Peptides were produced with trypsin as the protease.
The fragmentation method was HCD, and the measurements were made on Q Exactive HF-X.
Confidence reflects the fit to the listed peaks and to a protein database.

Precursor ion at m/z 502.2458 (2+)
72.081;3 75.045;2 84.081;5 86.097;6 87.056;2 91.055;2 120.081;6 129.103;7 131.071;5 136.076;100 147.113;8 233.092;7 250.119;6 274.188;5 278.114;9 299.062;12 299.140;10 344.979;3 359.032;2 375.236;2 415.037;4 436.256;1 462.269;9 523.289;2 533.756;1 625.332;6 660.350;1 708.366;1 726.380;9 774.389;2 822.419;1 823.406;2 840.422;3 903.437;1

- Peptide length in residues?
  Length: 8 residues.

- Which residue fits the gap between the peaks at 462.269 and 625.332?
  It works out to 163.063, which fits tyrosine (Y) (residue mass 163.063).

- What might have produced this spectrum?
  YNTYSISR 99%

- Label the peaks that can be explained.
  375.236: y(3) +ISR; 462.269: y(4) +S; 625.332: y(5) +Y; 726.380: y(6) +T; 840.422: y(7) +N; 278.114: b(2) +YN; 708.366: y(6)-H2O; 822.419: y(7)-H2O; 250.119: a(2); 86.097: immonium L/I; 87.056: immonium N; 136.076: immonium Y

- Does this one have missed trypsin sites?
  Count: 0.

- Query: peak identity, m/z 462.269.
  m/z 462.269 represents y(4), namely the last 4 residues (SISR), charge 1+.

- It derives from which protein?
  RNA-binding protein, putative (PF3D7_0823200, Q8IB66), residues 279 to 286.